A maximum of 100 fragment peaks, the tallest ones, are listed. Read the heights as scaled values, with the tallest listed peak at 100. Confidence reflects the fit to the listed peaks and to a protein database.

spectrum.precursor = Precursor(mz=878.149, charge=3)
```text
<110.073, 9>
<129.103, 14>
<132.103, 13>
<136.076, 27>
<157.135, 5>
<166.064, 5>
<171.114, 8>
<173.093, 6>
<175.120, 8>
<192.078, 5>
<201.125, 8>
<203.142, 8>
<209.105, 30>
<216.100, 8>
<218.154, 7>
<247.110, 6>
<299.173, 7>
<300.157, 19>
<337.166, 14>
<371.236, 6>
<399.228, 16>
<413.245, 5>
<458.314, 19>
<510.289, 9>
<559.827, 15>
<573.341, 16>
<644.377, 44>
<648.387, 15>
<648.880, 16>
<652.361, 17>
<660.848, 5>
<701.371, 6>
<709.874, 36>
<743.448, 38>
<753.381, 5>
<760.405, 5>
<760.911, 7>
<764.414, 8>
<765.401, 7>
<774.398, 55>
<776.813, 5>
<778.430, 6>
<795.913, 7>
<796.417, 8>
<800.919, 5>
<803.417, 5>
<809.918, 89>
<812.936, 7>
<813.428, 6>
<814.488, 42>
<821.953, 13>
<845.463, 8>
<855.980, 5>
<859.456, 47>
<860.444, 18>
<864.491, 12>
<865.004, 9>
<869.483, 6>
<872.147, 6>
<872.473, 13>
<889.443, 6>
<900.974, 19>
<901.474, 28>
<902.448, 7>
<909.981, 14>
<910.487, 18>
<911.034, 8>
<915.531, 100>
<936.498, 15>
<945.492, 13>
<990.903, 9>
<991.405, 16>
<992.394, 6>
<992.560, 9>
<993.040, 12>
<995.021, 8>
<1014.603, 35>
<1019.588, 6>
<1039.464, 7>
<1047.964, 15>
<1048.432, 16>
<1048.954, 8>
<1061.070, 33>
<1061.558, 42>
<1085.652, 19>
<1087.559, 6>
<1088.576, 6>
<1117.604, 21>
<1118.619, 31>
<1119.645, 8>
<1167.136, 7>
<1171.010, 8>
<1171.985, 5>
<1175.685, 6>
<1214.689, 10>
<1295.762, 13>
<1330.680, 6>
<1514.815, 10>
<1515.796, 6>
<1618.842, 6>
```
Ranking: {"LGEVLHDRVVGQDEAVTAVADAVLR": "confident, 99%"}
Modifications: none
Monoisotopic mass: 2631.3980 Da
Bonds covered: 19 of 24
Residues whose order the peaks leave open: L1-G2, H6-D7, R8-V9, A22-L24
Marked peaks:
- y1, 175.120
- y4, 458.314
- y5, 573.341
- y6, 644.377
- y7, 743.448
- y8, 814.488
- y9, 915.531
- y10, 1014.603
- y11, 1085.652
- y12, 1214.689
- y15, 1514.815
- y20++, 1061.070
- y21++, 1117.604
- y22++, 1167.136
- y22+++, 778.430
- b2, 171.114
- b3, 300.157
- b4, 399.228
- b7, 764.414
- b9, 1019.588
- b9++, 510.289
- b10, 1118.619
- b10++, 559.827
- b11, 1175.685
- b12++, 652.361
- b13++, 709.874
- b14++, 774.398
- b15, 1618.842
- b15++, 809.918
- b16++, 859.456
- b17++, 909.981
- b18++, 945.492
- b19++, 995.021
- b13-NH3++, 701.371
- b14-H2O++, 765.401
- b15-H2O++, 800.919
- b17-H2O++, 900.974
- b17-NH3++, 901.474
- b18-H2O++, 936.498
- parent-H2O+++, 872.147
- parent-NH3+++, 872.473
- int TA, 173.093
- int VT, 201.125
- imm(H), 110.073
- b17++ M+1, 910.487

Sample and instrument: Recorded for this sample: material: cells; genotype: wild type; treatment: electron donor: methanol; dose: 20 mM; medium: sulfate basal medium with cobalt and vitamin B12; time: mid-exponential phase. Protein cleavage by trypsin. Precursors were fragmented using HCD; instrument: Orbitrap Exploris 480.